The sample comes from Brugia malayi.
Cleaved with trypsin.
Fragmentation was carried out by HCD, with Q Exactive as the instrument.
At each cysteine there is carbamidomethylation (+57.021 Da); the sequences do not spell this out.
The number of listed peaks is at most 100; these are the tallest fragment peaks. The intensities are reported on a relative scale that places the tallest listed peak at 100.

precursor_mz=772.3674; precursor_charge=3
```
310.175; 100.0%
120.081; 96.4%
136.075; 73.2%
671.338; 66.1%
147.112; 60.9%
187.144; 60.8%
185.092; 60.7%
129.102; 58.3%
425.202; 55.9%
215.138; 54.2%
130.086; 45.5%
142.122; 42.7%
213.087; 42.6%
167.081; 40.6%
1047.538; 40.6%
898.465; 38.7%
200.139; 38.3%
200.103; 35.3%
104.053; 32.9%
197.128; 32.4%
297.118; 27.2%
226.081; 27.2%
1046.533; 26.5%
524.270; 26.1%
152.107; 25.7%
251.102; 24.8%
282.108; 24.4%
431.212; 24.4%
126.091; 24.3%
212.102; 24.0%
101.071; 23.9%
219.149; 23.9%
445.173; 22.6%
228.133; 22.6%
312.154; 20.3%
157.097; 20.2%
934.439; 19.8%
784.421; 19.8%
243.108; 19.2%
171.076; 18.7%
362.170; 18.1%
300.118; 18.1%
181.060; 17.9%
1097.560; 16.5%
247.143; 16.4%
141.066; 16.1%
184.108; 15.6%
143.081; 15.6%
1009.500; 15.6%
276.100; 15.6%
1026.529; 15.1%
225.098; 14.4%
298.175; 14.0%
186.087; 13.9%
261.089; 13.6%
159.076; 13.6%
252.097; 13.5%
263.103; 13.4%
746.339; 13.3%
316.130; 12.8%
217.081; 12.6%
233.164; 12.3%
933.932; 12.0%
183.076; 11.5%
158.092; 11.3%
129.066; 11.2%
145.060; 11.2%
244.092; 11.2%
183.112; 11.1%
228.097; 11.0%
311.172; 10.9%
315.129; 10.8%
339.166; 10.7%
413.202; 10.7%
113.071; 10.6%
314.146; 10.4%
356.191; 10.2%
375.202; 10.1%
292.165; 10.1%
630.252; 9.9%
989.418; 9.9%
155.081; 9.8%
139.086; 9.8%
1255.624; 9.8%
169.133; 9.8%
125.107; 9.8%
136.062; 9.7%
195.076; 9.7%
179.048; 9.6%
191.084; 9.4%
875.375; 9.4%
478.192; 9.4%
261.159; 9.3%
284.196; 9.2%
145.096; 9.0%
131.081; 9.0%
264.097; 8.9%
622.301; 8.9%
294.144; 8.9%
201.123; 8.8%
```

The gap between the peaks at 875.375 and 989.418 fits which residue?
The match is asparagine (N): gap 114.043, residue mass 114.043.

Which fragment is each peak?
y1 = 147.112; y2 = 310.175; y3 = 425.202; y4 = 524.270; y5 = 671.338; y6 = 784.421; y7 = 898.465; y8 = 1026.529; y9 = 1097.560; y11 = 1255.624; b2 = 215.138; b4 = 431.212; b7 = 746.339; b8 = 875.375; b9 = 989.418; y1-18 = 129.102; y1-17 = 130.086; y2-18 = 292.165; y8-17 = 1009.500; y17-18^2+ = 933.932; b2-18 = 197.128; b3-18 = 298.175; b4-18 = 413.202; a2 = 187.144; internal AG = 129.066; internal GT-28 = 131.081; internal GT-18 = 141.066; internal PS-28 = 157.097; internal NA-28 = 158.092; internal GT = 159.076; internal PS-18 = 167.081; internal PS = 185.092; internal NA = 186.087; internal AQ = 200.103; internal NI-28 = 200.139; internal DP = 213.087; internal TD = 217.081; internal FV-28 = 219.149; internal EN-18 = 226.081; internal NI = 228.133; internal IF-28 = 233.164; internal QN = 243.108; internal EN = 244.092; internal FV = 247.143; internal ME = 261.089; internal IF = 261.159; internal DPS-18 = 282.108; internal ENA-18 = 297.118; internal DPS = 300.118; internal AQN = 314.146; internal ENA = 315.129; internal PSM = 316.130; internal QNI = 356.191; internal FVD = 362.170; internal NIF = 375.202; internal PSME = 445.173; internal PSMENA = 630.252; Imm-Q = 101.071; Imm-M = 104.053; Imm-F = 120.081; Imm-Y = 136.075; y17-18^2+ isotope = 934.439

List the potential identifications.
  LTTDPSMENAGTAQNIFVDYK | 0.99

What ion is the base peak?
That's y2 at m/z 310.175, in other words the last 2 residues (YK), charge 1+.